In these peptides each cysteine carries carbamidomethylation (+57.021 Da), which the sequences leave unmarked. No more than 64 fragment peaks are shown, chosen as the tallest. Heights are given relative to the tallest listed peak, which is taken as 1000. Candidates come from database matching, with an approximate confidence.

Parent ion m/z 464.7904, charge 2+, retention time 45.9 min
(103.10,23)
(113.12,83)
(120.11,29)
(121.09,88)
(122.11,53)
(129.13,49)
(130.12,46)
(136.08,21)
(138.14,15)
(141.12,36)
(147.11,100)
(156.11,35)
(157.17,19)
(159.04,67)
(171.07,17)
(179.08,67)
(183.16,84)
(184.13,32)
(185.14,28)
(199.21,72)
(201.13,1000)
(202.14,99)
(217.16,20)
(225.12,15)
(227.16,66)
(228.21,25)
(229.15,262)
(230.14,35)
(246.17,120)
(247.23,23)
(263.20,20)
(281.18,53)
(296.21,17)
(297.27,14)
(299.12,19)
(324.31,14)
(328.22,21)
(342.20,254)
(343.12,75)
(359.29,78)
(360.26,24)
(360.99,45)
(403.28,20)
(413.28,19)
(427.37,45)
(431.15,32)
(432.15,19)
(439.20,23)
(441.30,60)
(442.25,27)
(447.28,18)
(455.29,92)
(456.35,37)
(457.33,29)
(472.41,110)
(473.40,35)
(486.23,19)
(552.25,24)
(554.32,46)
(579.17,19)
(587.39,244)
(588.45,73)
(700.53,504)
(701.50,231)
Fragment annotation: 129.13 -> y1-18, 147.11 -> y1, 201.13 -> a2, 229.15 -> b2, 246.17 -> y2, 342.20 -> b3, 359.29 -> y3, 360.26 -> y3 M+1, 439.20 -> b4-18, 472.41 -> y4, 473.40 -> y4 M+1, 552.25 -> b5-18, 587.39 -> y5, 588.45 -> y5 M+1, 700.53 -> y6, 701.50 -> y6 M+1
Top candidate: DLLDILVK
Reliability: firm, 99%
Mods: none | Theoretical neutral mass: 927.5641 Da | Share of listed intensity explained: 63% | Protein's organism: Nitrosopumilus maritimus | Neutral mass: 927.566 Da

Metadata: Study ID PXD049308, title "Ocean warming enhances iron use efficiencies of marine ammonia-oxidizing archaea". The sample originates from Nitrosopumilus maritimus SCM1. Experimental condition: strain: SCM1; material: whole cells; medium: trace metal clean medium with 1 mM ammonia. enzyme=trypsin. Mass spectrometer used: Orbitrap Fusion. Expect fragment mass errors of up to 0.5 m/z.